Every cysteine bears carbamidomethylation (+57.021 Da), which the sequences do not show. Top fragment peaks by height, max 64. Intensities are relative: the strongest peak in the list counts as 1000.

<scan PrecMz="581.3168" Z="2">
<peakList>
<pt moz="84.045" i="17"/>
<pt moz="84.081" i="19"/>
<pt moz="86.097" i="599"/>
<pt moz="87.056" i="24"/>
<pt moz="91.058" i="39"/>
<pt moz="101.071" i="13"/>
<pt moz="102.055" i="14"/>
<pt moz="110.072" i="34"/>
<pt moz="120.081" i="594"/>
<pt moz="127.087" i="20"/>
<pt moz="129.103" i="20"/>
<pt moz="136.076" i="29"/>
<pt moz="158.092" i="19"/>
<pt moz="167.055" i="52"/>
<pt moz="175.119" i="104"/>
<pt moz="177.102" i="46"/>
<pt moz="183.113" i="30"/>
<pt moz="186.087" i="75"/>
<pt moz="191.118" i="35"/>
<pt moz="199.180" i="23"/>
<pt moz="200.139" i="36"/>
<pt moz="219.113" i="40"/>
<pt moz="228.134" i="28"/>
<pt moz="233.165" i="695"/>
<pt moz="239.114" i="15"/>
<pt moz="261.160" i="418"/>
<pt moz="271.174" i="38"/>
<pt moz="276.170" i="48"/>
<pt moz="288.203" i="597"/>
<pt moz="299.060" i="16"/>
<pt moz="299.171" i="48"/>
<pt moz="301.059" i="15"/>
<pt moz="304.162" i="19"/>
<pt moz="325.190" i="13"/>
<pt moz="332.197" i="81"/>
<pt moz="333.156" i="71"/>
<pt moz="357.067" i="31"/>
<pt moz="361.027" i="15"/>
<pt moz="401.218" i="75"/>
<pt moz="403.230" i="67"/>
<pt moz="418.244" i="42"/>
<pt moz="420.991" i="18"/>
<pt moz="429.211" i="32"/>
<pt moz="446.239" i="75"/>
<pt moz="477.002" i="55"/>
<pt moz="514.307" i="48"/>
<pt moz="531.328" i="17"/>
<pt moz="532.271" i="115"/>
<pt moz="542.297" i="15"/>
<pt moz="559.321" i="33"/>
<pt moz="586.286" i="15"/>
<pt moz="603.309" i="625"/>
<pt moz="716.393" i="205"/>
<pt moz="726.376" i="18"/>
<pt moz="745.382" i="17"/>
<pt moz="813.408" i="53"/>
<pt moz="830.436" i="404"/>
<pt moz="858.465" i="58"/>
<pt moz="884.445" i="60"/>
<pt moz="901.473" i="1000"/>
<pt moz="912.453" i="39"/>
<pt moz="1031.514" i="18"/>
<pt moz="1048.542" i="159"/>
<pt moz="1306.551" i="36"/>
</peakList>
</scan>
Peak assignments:
- 175.119: y1 +R
- 288.203: y2 +I
- 403.230: y3 +D
- 532.271: y4 +E
- 603.309: y5 +A
- 716.393: y6 +I
- 830.436: y7 +N
- 901.473: y8 +A
- 1048.542: y9 +F
- 261.160: b2 +LF
- 332.197: b3 +A
- 446.239: b4 +N
- 559.321: b5 +I
- 158.092: y1-NH3
- 271.174: y2-NH3
- 586.286: y5-NH3
- 813.408: y7-NH3
- 884.445: y8-NH3
- 1031.514: y9-NH3
- 429.211: b4-NH3
- 542.297: b5-NH3
- 233.165: a2
- 418.244: a4
- 531.328: a5
- 186.087: int AN
- 191.118: int FA-CO
- 200.139: int NI-CO
- 219.113: int FA
- 228.134: int NI
- 299.171: int ANI
- 333.156: int FAN
- 84.045: imm E-H2O
- 86.097: imm L/I
- 87.056: imm N
- 102.055: imm E
- 120.081: imm F
Peptide: LFANIAEDIR, firm, 99%
Elemental formula: C52H84N14O16
Monoisotopic mass: 1160.6190 Da
Mass error: +0.1 ppm
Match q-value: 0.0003
From protein: Catalase A (katA, O52762)
Protein positions: 439-448
Organism: Pseudomonas aeruginosa
Neutral mass: 1160.619 Da

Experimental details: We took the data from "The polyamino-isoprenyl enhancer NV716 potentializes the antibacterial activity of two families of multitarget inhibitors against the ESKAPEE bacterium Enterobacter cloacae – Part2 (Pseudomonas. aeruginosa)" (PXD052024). Source species: Pseudomonas aeruginosa BWHPSA046. Experimental condition: strain: PAO1; material: total cell lysate; extract: streptavidin enrichment of desthiobiotin-clicked proteins. enzyme=trypsin. Measured on Q Exactive Plus. Charge deconvolution was applied to those fragments whose charge was readable.